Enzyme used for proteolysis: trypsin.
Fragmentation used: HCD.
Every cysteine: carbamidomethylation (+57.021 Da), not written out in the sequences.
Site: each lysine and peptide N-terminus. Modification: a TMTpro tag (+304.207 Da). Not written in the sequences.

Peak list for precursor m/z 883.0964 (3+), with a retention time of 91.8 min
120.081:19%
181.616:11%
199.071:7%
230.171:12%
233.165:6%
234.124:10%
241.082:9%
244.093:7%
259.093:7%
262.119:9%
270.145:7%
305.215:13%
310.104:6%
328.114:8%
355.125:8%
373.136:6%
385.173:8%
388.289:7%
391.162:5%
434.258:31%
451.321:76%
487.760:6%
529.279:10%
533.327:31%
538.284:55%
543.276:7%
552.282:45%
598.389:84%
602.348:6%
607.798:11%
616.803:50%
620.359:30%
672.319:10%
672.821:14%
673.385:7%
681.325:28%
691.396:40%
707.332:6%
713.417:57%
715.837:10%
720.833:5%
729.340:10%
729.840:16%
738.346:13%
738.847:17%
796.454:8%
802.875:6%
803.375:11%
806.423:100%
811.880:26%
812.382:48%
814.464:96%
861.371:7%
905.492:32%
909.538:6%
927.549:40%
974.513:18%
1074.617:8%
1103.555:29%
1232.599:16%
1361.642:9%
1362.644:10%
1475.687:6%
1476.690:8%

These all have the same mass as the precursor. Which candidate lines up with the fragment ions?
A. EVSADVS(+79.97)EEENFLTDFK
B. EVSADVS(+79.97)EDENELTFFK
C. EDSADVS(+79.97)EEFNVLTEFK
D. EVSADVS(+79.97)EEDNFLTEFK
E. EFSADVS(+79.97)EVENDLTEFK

Answer: A
b and y ions that find a matching peak: 12 for A, 8 for B, 3 for C, 8 for D and 3 for E.

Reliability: 0.99
Fragment annotation: 451.321 is y1 | 598.389 is y2 | 713.417 is y3 | 814.464 is y4 | 927.549 is y5 | 1074.617 is y6 | 434.258 is b1 | 533.327 is b2 | 620.359 is b3 | 691.396 is b4 | 806.423 is b5 | 905.492 is b6 | 796.454 is y4-H2O | 909.538 is y5-H2O | 602.348 is b3-H2O | 673.385 is b4-H2O | 974.513 is b7-H3PO4 | 1103.555 is b8-H3PO4 | 1232.599 is b9-H3PO4 | 1361.642 is b10-H3PO4 | 1475.687 is b11-H3PO4 | 234.124 is internal NF-CO | 241.082 is internal EE-H2O | 244.093 is internal EN | 259.093 is internal EE | 262.119 is internal NF | 355.125 is internal EEN-H2O | 373.136 is internal EEN | 391.162 is internal ENF | 120.081 is immonium F | 305.215 is cleaved tag | 1362.644 is b10-H3PO4 isotope | 1476.690 is b11-H3PO4 isotope